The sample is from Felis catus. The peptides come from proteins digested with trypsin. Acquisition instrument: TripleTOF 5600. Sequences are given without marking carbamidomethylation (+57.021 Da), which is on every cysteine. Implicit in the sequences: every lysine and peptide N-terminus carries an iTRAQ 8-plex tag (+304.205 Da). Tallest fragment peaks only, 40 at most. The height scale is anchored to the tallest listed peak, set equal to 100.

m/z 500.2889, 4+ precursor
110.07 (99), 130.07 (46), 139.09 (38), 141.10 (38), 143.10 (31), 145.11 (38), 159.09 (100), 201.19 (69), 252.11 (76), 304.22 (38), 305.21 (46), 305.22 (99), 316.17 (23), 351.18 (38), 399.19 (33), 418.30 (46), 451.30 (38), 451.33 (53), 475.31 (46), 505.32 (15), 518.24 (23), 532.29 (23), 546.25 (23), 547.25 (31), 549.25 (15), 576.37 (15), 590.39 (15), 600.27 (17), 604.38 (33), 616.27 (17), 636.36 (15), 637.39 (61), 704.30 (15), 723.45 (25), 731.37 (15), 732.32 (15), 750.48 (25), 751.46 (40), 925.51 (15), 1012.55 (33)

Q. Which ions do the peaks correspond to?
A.
- 637.39: y2 +WK
- 750.48: y3 +I
- 418.30: b1 +I
- 475.31: b2 +G
- 1012.55: b6
- 576.37: a3
- 351.18: internal-NHV
- 110.07: H immonium
- 159.09: W immonium
- 305.21: cleaved tag

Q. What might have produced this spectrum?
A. IGEFFNHVIWK [secure, 99%]

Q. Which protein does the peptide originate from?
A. Phosphatidylinositol-3-phosphatase SAC1 (SACM1L, A0ABI8ALI2), residues 81 to 91.